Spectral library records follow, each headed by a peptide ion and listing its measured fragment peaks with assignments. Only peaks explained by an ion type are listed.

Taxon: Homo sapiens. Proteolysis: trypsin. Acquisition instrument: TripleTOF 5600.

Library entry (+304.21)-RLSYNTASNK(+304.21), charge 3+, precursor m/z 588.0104
451.318	100	y1
461.306	29	b1
469.770	42	b5++
555.815	31	b7++
565.369	37	y2
582.334	34	parent-NH3+++
652.394	63	y3
824.468	30	y5
1021.565	39	b6-H2O
1039.587	26	b6
Conf.: high, 99%

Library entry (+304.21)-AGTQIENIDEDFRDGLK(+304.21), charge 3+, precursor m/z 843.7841
305.213	19	whole tag
376.250	85	b1
419.201	9	internal-DFR
433.267	29	b2
451.319	24	y1
516.307	11	b3-H2O
534.315	13	b3
621.424	18	y3
642.354	11	y8++
662.377	36	b4
775.467	8	b5
904.502	8	b6
1039.621	60	y6
2529.350	100	parent
Conf.: high, 99%

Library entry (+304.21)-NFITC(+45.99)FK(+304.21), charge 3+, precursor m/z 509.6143
305.212	20	whole tag
419.258	78	b1
451.315	100	y1
538.338	32	a2
566.317	99	b2
679.411	19	b3
747.379	10	y3
848.423	26	y4
Conf.: high, 99%

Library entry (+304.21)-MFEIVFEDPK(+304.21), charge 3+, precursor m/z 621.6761
274.690	20	y2++
277.119	12	internal-FE
305.211	22	whole tag
436.260	16	b1
451.313	34	y1
548.368	100	y2
555.323	10	a2
583.330	10	b2
712.358	79	b3
825.435	44	b4
924.519	21	b5
939.520	10	y5
Conf.: high, 99%